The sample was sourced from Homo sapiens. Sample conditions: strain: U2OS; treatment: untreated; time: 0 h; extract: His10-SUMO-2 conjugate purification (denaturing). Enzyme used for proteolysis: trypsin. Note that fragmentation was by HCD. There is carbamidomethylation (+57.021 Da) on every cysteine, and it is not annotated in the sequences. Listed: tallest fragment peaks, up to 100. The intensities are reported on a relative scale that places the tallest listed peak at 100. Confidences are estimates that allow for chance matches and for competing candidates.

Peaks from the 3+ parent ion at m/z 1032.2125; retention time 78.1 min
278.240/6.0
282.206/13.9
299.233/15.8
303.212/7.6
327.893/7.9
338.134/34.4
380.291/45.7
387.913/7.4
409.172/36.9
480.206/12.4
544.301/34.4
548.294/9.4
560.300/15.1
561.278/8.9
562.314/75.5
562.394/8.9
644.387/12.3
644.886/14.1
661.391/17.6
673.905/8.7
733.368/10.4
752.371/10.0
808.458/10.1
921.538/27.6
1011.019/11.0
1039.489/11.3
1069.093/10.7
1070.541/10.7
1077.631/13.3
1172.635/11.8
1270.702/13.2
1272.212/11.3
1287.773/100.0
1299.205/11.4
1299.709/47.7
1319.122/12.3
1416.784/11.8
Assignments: [(661.391, "y(6)"), (808.458, "y(7)"), (921.538, "y(8)"), (1077.631, "y(10)"), (1287.773, "y(12)"), (644.387, "y(12)^2+"), (1172.635, "y(22)^2+"), (1270.702, "y(24)^2+"), (1299.205, "y(25)^2+"), (338.134, "b(3)-H2O"), (409.172, "b(4)-H2O"), (480.206, "b(5)-H2O"), (644.886, "y(12)^2+ M+1")]
Possible identities:
1) EPEAAGPVGTEPTVETLEPLGVLFPSTTKK | fairly high, 90%
PTMs: none
Error: +1.1 ppm
Explained intensity: 43%
Organism: Homo sapiens